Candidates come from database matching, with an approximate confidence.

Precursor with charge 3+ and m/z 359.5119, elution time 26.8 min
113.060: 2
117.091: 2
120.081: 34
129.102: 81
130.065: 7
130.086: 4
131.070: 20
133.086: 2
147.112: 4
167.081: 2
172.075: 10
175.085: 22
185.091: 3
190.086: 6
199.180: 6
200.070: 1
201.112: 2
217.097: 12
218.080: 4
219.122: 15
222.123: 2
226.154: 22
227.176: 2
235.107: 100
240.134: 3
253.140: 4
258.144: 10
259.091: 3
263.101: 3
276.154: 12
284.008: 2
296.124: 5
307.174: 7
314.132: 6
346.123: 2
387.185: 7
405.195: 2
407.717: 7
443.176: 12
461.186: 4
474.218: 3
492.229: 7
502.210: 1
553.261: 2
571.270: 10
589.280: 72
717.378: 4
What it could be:
* DFPKPSEEK (0.99)
PTMs: none
Theoretical neutral mass: 1075.5186 Da
Mass error: -4.4 ppm
Explained intensity: 75%
Bond coverage: 7 of 8
Matched peaks:
| m/z | ion |
|---|---|
| 147.11 | y1 +K |
| 276.15 | y2 +E |
| 405.20 | y3 +E |
| 492.23 | y4 +S |
| 589.28 | y5 +P |
| 717.38 | y6 +K |
| 407.72 | y7²⁺ +P |
| 263.10 | b2 +DF |
| 129.10 | y1-H2O |
| 130.09 | y1-NH3 |
| 258.14 | y2-H2O |
| 387.19 | y3-H2O |
| 474.22 | y4-H2O |
| 571.27 | y5-H2O |
| 235.11 | a2 |
| 167.08 | int(PS-H2O) |
| 185.09 | int(PS) |
| 226.15 | int(PK) |
| 259.09 | int(EE) |
| 296.12 | int(PSE-H2O) |
| 314.13 | int(PSE) |
| 346.12 | int(SEE) |
| 443.18 | int(PSEE) |
| 120.08 | immonium F |

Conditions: The sample analysed here came from Homo sapiens. For digestion, trypsin was used. The fragments were produced by HCD.